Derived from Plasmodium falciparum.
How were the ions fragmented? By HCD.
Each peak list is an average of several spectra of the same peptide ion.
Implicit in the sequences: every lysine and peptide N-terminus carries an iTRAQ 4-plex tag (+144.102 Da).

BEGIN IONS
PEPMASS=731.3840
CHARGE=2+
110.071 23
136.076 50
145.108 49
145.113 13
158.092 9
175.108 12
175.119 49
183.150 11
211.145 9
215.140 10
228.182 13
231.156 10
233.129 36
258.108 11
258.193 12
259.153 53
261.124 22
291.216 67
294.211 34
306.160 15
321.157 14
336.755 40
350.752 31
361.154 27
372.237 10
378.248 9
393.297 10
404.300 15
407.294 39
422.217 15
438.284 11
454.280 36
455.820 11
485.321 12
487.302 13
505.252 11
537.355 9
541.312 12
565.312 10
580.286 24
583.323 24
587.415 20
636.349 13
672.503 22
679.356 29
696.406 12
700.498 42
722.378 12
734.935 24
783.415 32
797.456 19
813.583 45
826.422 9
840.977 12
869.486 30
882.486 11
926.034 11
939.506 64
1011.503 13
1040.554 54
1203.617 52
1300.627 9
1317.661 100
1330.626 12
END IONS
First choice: NYTGVFNALYR [very high]
Modified residues: only the fixed ones
Share of listed intensity explained: 37%
Bonds covered: 8 of 10
Order not fixed by the main ion series: N7-A8, L9-Y10
Annotated peaks: {"136.076": "imm. Y", "145.108": "whole tag", "158.092": "y1-17", "175.119": "y1", "231.156": "a1", "259.153": "b1", "321.157": "y2-17", "422.217": "b2", "505.252": "b3-18", "580.286": "b4", "636.349": "y5", "679.356": "b5", "722.378": "precursor-18^2+", "783.415": "y6", "826.422": "b6", "882.486": "y7", "939.506": "y8", "1011.503": "b8", "1040.554": "y9", "1203.617": "y10"}